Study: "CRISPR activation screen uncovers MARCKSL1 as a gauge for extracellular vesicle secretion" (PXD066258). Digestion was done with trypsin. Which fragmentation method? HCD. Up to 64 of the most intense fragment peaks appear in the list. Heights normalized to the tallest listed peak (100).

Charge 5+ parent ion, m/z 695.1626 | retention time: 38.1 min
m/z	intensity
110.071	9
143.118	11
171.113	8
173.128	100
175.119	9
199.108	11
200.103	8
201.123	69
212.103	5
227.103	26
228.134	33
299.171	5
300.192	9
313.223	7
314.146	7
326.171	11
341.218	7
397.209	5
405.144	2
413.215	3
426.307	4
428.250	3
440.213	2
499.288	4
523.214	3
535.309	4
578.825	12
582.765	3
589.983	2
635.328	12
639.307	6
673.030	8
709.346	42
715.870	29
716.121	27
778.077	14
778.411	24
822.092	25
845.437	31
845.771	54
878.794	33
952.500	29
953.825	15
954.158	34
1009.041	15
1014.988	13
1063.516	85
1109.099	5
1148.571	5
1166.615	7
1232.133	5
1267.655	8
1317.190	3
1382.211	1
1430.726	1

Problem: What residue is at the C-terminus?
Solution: That is arginine (R).

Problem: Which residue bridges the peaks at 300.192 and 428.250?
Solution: The separation is 128.058, consistent with glutamine (Q) at residue mass 128.059.

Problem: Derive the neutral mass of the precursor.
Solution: It is 3470.777 Da, since (m/z − 1.00728) × 5 gives that value.

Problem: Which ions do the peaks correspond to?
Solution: 175.119: y1+ +R, 535.309: y9++, 578.825: y10++ +S, 952.500: y16++, 1009.041: y17++ +I, 673.030: y17+++, 1109.099: y19++ +SI, 1166.615: y20++ +D, 778.077: y20+++, 1232.133: y21++ +M, 1267.655: y22++ +A, 845.437: y22+++, 1317.190: y23++ +V, 953.825: y25+++ +PE, 635.328: y28^5 +QAN, 201.123: b2+ +SL, 300.192: b3+ +V, 428.250: b4+ +Q, 499.288: b5+ +A, 173.128: a2+, 143.118: int(VA-CO), 171.113: int(VA), 199.108: int(PT), 200.103: int(QA), 212.103: int(NP), 227.103: int(PE), 228.134: int(VQ), 299.171: int(VQA), 314.146: int(QAN), 326.171: int(PEV), 341.218: int(LVQ), 397.209: int(PEVA), 405.144: int(AMDS), 413.215: int(VQAN), 440.213: int(NPEV), 110.071: Imm-H, 778.411: y20+++ isotope, 845.771: y22+++ isotope, 954.158: y25+++ isotope

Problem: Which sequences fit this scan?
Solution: SLVQANPEVAMDSIIHMTQHISPTQRAEVIR, secure